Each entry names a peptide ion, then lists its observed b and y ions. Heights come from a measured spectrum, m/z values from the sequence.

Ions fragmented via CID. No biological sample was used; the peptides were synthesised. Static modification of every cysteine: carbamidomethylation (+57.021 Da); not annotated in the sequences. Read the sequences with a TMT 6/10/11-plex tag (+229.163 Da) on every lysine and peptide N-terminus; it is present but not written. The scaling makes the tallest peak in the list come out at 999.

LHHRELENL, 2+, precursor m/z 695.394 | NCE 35
246.145|10 = y2;
343.254|160 = b1;
387.240|60 = b4²⁺;
451.762|120 = b5²⁺;
480.313|200 = b2;
488.271|10 = y4;
508.304|190 = b6²⁺;
524.270|60 = y8²⁺;
572.825|450 = b7²⁺;
617.372|170 = b3;
629.846|999 = b8²⁺;
773.415|130 = y6;
902.516|30 = b5;
910.474|210 = y7;
1015.600|10 = b6;
1047.533|340 = y8;
1144.642|20 = b7

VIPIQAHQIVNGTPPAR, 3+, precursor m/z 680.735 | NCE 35
271.158|20 = y5²⁺;
329.239|70 = b1;
343.209|30 = y3;
440.262|410 = y4;
442.323|170 = b2;
462.767|10 = y9²⁺;
494.811|350 = b7²⁺;
526.796|20 = y10²⁺;
539.375|20 = b3;
541.309|60 = y5;
558.840|999 = b8²⁺;
595.325|170 = y11²⁺;
598.331|250 = y6;
615.382|889 = b9²⁺;
630.844|80 = y12²⁺;
652.460|270 = b4;
664.916|460 = b10²⁺;
694.873|20 = y13²⁺;
712.374|300 = y7;
721.938|260 = b11²⁺;
750.448|80 = b12²⁺;
751.415|30 = y14²⁺;
780.518|160 = b5;
799.942|70 = y15²⁺;
800.972|240 = b13²⁺;
811.442|539 = y8;
849.499|50 = b14²⁺;
851.555|350 = b6;
856.484|70 = y16²⁺;
898.025|30 = b15²⁺;
924.526|450 = y9;
933.544|100 = b16²⁺;
988.614|90 = b7;
1052.585|180 = y10;
1116.673|10 = b8;
1189.644|40 = y11;
1260.681|20 = y12

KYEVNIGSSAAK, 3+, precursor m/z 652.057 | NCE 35
294.218|20 = b1²⁺;
376.276|140 = y1;
440.271|290 = b3²⁺;
447.313|210 = y2;
488.785|10 = y8²⁺;
489.805|130 = b4²⁺;
518.350|150 = y3;
538.319|30 = y9²⁺;
546.826|999 = b5²⁺;
587.428|40 = b1;
602.840|30 = y10²⁺;
603.368|340 = b6²⁺;
605.382|170 = y4;
631.879|240 = b7²⁺;
675.395|150 = b8²⁺;
692.414|160 = y5;
718.911|120 = b9²⁺;
749.435|509 = y6;
750.491|130 = b2;
754.430|120 = b10²⁺;
789.948|110 = b11²⁺;
862.520|120 = y7;
879.534|30 = b3;
976.562|70 = y8;
978.602|40 = b4;
1075.631|40 = y9;
1092.645|50 = b5;
1205.729|10 = b6

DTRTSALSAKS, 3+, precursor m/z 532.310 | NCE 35
301.677|30 = b3²⁺;
311.192|10 = y4²⁺;
345.197|350 = b1;
352.200|10 = b4²⁺;
395.716|30 = b5²⁺;
431.235|60 = b6²⁺;
446.245|20 = b2;
463.308|70 = y2;
487.777|150 = b7²⁺;
497.293|190 = y8²⁺;
566.812|40 = b9²⁺;
575.343|20 = y9²⁺;
621.377|150 = y4;
625.867|999 = y10²⁺;
703.394|10 = b4;
734.461|60 = y5;
805.498|20 = y6;
861.463|10 = b6;
892.530|20 = y7;
993.578|20 = y8

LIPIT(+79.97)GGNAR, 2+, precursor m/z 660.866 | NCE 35
246.156|20 = y2;
343.254|380 = b1;
360.199|20 = y3;
384.674|10 = y7²⁺;
417.220|420 = y4;
433.200|30 = y8²⁺;
456.338|949 = b2;
474.242|999 = y5;
489.742|80 = y9²⁺;
553.391|60 = b3;
666.475|30 = b4;
768.340|410 = y7;
847.489|200 = b5;
865.393|619 = y8;
961.532|40 = b7;
978.477|200 = y9;
1075.575|60 = b8;
1146.612|80 = b9

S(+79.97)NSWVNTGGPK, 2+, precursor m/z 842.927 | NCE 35
376.276|40 = y1;
397.169|30 = b1;
473.328|190 = y2;
511.211|10 = b2;
530.350|100 = y3;
587.371|150 = y4;
587.825|10 = y9²⁺;
598.244|20 = b3;
688.419|110 = y5;
784.323|150 = b4;
802.462|999 = y6;
883.391|140 = b5;
901.530|200 = y7;
997.434|70 = b6;
1087.610|110 = y8;
1098.482|20 = b7;
1155.503|40 = b8;
1174.642|70 = y9;
1212.525|50 = b9;
1288.685|110 = y10

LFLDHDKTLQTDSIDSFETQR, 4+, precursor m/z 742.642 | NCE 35
267.138|20 = y4²⁺;
303.178|20 = y2;
340.672|10 = y5²⁺;
343.254|70 = b1;
384.188|20 = y6²⁺;
404.225|120 = y3;
428.250|80 = b5²⁺;
441.701|30 = y7²⁺;
443.264|90 = b7³⁺;
476.947|150 = b8³⁺;
485.763|70 = b6²⁺;
490.323|110 = b2;
498.243|50 = y8²⁺;
514.641|250 = b9³⁺;
533.268|260 = y4;
541.759|60 = y9²⁺;
557.327|330 = b10³⁺;
591.010|150 = b11³⁺;
599.273|40 = y10²⁺;
603.407|100 = b3;
629.352|739 = b12³⁺;
649.797|200 = y11²⁺;
658.363|440 = b13³⁺;
664.392|280 = b7²⁺;
666.683|90 = y15³⁺;
680.336|709 = y5;
696.058|639 = b14³⁺;
705.025|170 = y16³⁺;
713.826|350 = y12²⁺;
714.916|260 = b8²⁺;
718.434|569 = b4;
734.400|40 = b15³⁺;
750.711|120 = y17³⁺;
763.411|420 = b16³⁺;
767.368|420 = y6;
770.368|60 = y13²⁺;
771.458|260 = b9²⁺;
789.054|110 = y18³⁺;
812.433|220 = b17³⁺;
820.892|110 = y14²⁺;
826.749|130 = y19³⁺;
835.488|290 = b10²⁺;
855.493|330 = b5;
875.771|110 = y20³⁺;
882.395|999 = y7;
886.011|120 = b11²⁺;
889.130|70 = b19³⁺;
931.816|110 = b20³⁺;
943.525|210 = b12²⁺;
970.520|80 = b6;
987.041|120 = b13²⁺;
995.479|160 = y8;
999.521|120 = y15²⁺;
1043.583|80 = b14²⁺;
1057.034|50 = y16²⁺;
1082.511|160 = y9;
1101.096|40 = b15²⁺;
1125.564|30 = y17²⁺;
1144.612|30 = b16²⁺;
1197.538|80 = y10;
1218.147|20 = b17²⁺;
1298.586|80 = y11;
1327.777|80 = b7;
1426.645|40 = y12

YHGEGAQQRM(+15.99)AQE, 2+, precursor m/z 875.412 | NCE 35
530.292|500 = b2;
716.357|999 = b4;
801.886|999 = b12²⁺;
1034.468|500 = y9

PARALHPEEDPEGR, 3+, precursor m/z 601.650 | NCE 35
232.140|80 = y2;
438.274|60 = b6²⁺;
458.236|420 = y4;
464.704|40 = y8²⁺;
486.801|20 = b7²⁺;
551.322|50 = b8²⁺;
573.263|50 = y5;
589.775|30 = y10²⁺;
615.843|50 = b9²⁺;
625.398|10 = b4;
673.357|999 = b10²⁺;
702.305|20 = y6;
721.883|20 = b11²⁺;
738.482|20 = b5;
786.404|130 = b12²⁺;
814.915|30 = b13²⁺;
831.348|20 = y7;
875.541|80 = b6;
928.401|30 = y8

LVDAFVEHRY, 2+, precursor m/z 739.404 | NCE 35
343.254|182 = b1;
442.323|136 = b2;
475.241|818 = y3;
557.350|999 = b3;
570.816|45 = b8²⁺;
604.284|45 = y4;
628.387|272 = b4;
648.867|500 = b9²⁺;
703.352|45 = y5;
775.455|182 = b5;
850.421|45 = y6;
874.524|227 = b6;
921.458|999 = y7;
1003.566|863 = b7;
1036.485|182 = y8;
1135.553|227 = y9;
1140.625|45 = b8

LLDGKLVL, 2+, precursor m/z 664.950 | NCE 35
231.170|10 = y2;
343.254|150 = b1;
344.254|10 = y3;
456.338|110 = b2;
493.326|190 = b5²⁺;
549.868|539 = b6²⁺;
571.365|849 = b3;
599.402|999 = b7²⁺;
628.387|40 = b4;
701.512|10 = y4;
758.534|789 = y5;
873.561|150 = y6;
985.645|10 = b5;
986.645|190 = y7

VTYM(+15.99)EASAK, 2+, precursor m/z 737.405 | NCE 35
329.239|889 = b1;
376.276|621 = y1;
430.286|475 = b2;
447.313|426 = y2;
534.345|634 = y3;
573.289|24 = y8²⁺;
593.350|536 = b3;
605.382|999 = y4;
740.385|49 = b4;
869.428|378 = b5;
881.460|256 = y6;
940.465|256 = b6;
1027.497|231 = b7;
1044.523|231 = y7;
1098.534|183 = b8;
1145.571|743 = y8

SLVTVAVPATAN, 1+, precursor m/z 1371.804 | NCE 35
430.286|40 = b2;
529.355|100 = b3;
630.402|140 = b4;
729.471|230 = b5;
800.508|659 = b6;
899.576|999 = b7;
1067.666|30 = b9;
1168.714|30 = b10;
1239.751|20 = b11